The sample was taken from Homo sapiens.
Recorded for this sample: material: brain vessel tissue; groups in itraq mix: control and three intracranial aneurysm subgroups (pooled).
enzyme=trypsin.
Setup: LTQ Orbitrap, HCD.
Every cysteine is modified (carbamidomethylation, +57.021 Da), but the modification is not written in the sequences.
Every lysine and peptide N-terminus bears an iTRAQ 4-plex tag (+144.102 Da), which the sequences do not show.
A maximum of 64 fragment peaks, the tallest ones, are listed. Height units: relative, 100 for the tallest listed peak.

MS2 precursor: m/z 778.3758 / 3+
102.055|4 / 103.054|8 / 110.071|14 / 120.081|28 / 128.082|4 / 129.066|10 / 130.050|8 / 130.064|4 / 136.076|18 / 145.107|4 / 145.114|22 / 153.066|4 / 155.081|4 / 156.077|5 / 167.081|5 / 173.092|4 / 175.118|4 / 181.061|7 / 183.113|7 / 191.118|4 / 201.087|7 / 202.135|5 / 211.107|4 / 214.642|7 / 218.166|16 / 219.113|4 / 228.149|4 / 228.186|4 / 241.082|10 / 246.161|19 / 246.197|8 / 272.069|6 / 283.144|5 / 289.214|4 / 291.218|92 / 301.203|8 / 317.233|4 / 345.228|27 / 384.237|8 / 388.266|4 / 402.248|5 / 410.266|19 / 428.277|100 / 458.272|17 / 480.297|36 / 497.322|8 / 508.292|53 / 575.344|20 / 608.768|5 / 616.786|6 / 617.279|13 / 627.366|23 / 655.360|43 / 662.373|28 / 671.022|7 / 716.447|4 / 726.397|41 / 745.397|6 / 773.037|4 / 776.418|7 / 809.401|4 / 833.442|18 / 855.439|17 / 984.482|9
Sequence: TVYFAEEVQCEGNSFHK, 99%
Modifications: only the fixed ones; Formula: C98[13C]6H153N25[15N]2O32S; Error: +0.8 ppm; Share of listed intensity explained: 75%; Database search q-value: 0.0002; From protein: Cysteine and glycine-rich protein 1 (CSRP1, P21291); Protein's organism: Homo sapiens; Precursor neutral mass: 2332.106 Da
Peak annotations: imm E 102.055, imm H 110.071, imm F 120.081, imm Y 136.076, internal AE-CO 173.092, internal FA-CO 191.118, internal AE 201.087, y2^2 214.642, a1 218.166, internal FA 219.113, b1 246.161, y1 291.218, a2 317.233, b2 345.228, y2-H2O 410.266, y2 428.277, a3 480.297, b3 508.292, y3 575.344, y9-H2O^2 616.786, y9-NH3^2 617.279, a4 627.366, b4 655.360, y4 662.373, b5 726.397, y5 776.418, y6 833.442, b6 855.439, b7 984.482